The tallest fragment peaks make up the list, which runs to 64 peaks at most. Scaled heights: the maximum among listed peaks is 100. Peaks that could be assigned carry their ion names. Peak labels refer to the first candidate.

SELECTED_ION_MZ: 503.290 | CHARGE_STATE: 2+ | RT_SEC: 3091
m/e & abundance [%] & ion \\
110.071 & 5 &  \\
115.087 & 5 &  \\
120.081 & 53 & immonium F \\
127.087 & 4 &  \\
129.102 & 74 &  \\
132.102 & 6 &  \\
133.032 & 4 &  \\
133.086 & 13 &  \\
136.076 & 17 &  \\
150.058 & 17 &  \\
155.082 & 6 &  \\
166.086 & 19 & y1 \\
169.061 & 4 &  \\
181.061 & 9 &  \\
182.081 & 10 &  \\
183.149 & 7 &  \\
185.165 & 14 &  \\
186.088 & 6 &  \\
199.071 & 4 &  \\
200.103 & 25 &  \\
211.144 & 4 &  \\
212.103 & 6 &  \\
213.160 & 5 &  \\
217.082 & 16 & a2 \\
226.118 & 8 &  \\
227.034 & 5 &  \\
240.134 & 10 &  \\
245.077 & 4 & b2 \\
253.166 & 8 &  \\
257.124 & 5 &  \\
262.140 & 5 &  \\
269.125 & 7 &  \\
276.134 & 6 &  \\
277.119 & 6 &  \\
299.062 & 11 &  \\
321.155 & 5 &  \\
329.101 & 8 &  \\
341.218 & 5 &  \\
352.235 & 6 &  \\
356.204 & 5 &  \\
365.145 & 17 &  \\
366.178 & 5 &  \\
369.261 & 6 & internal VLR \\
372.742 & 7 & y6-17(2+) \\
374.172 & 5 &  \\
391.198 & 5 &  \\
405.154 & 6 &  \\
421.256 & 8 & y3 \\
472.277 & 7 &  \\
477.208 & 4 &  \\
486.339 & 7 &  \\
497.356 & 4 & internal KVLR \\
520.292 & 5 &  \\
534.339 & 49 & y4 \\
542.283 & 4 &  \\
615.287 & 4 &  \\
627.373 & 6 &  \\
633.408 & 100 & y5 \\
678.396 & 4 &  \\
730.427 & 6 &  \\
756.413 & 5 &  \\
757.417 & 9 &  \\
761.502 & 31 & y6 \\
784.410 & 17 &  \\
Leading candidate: DEKVLRVF 98%
Molecular formula: C46H76N12O13 | Theoretical neutral mass: 1004.5655 Da | Explained intensity: 39% | Bonds covered: 5 of 7 | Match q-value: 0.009 | From protein: Elongator complex protein 2 (ELP2, Q6IA86) | Position in protein: 457-464 | Protein's organism: Homo sapiens | Precursor neutral mass: 1004.565 Da | Order not fixed by the main ion series: D1-E2, R6-V7

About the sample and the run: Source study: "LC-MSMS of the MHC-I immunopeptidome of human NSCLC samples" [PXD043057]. The sample material stems from Homo sapiens. Sample details: material: lung tumor tissue; clinical group: non-small cell lung carcinoma; extract: MHC class I immunoprecipitation (W6/32), eluted peptides. The peptides under study were measured in the absence of a protease digestion step. MS/MS acquired on orbitrap.